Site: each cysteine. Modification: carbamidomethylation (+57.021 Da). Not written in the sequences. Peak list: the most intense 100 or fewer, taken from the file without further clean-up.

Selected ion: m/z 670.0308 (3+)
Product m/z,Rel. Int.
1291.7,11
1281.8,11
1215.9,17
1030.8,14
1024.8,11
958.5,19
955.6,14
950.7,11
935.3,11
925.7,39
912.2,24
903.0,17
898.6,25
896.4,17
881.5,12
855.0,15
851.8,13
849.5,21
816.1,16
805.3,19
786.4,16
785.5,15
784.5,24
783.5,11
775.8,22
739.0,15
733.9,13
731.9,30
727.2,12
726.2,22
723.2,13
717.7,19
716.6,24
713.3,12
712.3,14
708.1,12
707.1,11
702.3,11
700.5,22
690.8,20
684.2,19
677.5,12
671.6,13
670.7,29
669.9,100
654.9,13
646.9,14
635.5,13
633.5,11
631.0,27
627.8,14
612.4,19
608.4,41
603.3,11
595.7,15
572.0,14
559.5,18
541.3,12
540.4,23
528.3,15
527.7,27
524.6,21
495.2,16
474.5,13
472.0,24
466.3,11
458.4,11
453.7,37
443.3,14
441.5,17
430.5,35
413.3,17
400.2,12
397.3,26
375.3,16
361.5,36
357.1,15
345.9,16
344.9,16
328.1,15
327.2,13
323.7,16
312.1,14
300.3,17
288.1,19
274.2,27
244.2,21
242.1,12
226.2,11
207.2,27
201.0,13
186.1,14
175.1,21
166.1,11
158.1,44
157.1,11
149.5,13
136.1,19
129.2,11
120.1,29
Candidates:
#1 SRPPHFALFGNQLDALPK	strong
Modified residues: none; Molecular formula: C93H142N26O24; Theoretical neutral mass: 2007.0690 Da; Precursor error: +0.8 ppm; Intensity explained: 14%; Bond coverage: 6 of 17; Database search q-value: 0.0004; Source protein: GTPase Der (engA, A0A1S1P018); Location: 394-411; Stretches of unproven order: S1-P4, H5-A7, L8-F9, Q12-A15, L16-K18
Labelled peaks:
y3: 357.1
y7: 784.5
y8: 898.6
y9: 955.6
y11 2+: 608.4
y14 2+: 786.4
b7 2+: 397.3
y1-H2O: 129.2
y8-NH3: 881.5
b2-H2O or y2-H2O: 226.2
y2 or b2: 244.2
imm(F): 120.1
y7 M+1: 785.5

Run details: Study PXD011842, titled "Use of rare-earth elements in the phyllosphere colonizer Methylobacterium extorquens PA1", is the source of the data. Taxonomy: Methylorubrum extorquens PA1. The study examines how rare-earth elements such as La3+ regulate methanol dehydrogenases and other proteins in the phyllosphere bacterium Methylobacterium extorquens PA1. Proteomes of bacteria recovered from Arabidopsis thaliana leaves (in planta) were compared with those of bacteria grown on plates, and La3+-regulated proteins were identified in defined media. Conditions of this sample: strain: PA1; material: bacterial cells. Peptides were produced with trypsin as the protease. The instrument in this experiment was Orbitrap Fusion; ions were fragmented by HCD. MS2 resolution: low (0.5 m/z tolerance).